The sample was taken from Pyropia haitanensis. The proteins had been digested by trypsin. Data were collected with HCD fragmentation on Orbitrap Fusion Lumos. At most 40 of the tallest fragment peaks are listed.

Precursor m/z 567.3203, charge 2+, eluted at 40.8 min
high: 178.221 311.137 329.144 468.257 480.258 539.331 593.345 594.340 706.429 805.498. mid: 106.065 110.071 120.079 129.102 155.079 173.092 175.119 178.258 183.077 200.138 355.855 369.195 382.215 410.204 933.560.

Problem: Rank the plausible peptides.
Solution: EAQVLLFASR (high, 99%)

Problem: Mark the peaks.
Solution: 120.079 is immonium F, 173.092 is a2, 175.119 is y1, 183.077 is b2-H2O, 311.137 is b3-H2O, 329.144 is b3, 410.204 is b4-H2O, 480.258 is y4, 593.345 is y5, 706.429 is y6, 805.498 is y7, 933.560 is y8